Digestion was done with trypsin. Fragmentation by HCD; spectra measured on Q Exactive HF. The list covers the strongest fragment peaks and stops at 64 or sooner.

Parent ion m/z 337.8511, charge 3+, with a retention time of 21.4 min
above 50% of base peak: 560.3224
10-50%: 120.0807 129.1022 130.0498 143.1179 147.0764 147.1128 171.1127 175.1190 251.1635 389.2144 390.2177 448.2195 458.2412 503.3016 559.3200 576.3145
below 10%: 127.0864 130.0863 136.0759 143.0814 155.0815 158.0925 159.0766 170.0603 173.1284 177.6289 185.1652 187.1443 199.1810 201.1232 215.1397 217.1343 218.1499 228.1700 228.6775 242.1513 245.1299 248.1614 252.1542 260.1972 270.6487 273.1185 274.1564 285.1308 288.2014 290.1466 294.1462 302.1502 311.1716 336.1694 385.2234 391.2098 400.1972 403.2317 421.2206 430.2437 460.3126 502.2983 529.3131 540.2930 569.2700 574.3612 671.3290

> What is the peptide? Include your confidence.
1. VAAVMHDLR	near certain

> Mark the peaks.
143.1179: a2; 158.0925: y1-NH3; 171.1127: b2; 175.1190: y1; 242.1513: b3; 270.6487: y4++; 288.2014: y2; 336.1694: y5++; 385.2234: y3-H2O; 403.2317: y3; 421.2206: y7++; 448.2195: y8-NH3++; 540.2930: y4; 671.3290: y5